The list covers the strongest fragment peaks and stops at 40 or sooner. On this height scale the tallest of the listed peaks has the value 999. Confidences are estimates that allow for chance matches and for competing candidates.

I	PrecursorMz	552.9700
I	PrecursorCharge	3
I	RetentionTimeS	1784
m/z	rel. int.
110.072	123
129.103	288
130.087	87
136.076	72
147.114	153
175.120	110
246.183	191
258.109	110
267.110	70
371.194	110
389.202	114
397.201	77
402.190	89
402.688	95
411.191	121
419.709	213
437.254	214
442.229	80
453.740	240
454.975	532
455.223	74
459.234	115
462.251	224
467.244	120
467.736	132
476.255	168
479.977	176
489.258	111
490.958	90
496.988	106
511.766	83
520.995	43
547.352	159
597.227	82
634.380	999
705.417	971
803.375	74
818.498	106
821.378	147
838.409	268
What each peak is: y1+ (147.114), y2+ (246.183), y5+ (547.352), y6+ (634.380), y7+ (705.417), y8+ (818.498), b7+ (838.409), b7++ (419.709), b8++ (476.255), b9++ (511.766), y1-H2O+ (129.103), y1-NH3+ (130.087), b7-NH3+ (821.378), b7-NH3++ (411.191), b8-H2O++ (467.244), b8-NH3++ (467.736), internal HE (267.110), internal SSTI (389.202), immonium H (110.072)
Interpretation: LKHEDTNLASSTIVK as its M+1 isotope (90%)
PTMs: none
Molecular formula: C71H122N20O25
Monoisotopic mass: 1654.8890 Da
Explained intensity: 61%
Bond coverage: 6 of 14
Precursor neutral mass: 1655.888 Da (M+1 peak)

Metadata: organism=Homo sapiens. The digesting enzyme was trypsin. Fragmentation mode: HCD.